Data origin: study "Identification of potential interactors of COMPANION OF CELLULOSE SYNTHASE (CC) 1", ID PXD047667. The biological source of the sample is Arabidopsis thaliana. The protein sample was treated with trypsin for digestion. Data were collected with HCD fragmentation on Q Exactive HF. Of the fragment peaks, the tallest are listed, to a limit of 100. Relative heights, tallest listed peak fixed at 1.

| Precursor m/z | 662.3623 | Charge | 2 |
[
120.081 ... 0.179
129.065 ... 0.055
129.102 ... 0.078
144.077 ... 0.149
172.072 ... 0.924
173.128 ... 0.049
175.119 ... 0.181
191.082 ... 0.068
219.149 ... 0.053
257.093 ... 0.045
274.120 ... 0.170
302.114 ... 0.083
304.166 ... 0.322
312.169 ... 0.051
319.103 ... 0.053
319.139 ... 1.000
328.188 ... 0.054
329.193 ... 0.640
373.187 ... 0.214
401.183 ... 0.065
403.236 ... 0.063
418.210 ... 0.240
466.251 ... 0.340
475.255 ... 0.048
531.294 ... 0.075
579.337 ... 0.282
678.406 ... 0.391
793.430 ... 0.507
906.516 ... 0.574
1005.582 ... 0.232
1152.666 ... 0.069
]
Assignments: y1 = 175.12, y3 = 329.19, y4 = 466.25, y5 = 579.34, y6 = 678.41, y7 = 793.43, y8 = 906.52, y9 = 1005.58, y10 = 1152.67, b1 = 172.07, b2 = 319.14, b3 = 418.21, b4 = 531.29, y3-NH3 = 312.17, b2-NH3 = 302.11, b3-NH3 = 401.18, a1 = 144.08, int VID = 328.19, int FVID = 475.26, immonium F = 120.08
Rank 1: [Carbamyl]-QFVIDVLHPGR, 0.85
Modifications: carbamylation on the N-terminus; Elemental formula: C60H94N18O16; Calculated mass: 1322.7095 Da; Precursor error: +0.4 ppm; Explained intensity: 84%; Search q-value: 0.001; Neutral mass: 1322.710 Da; Order taken from the database: P9-G10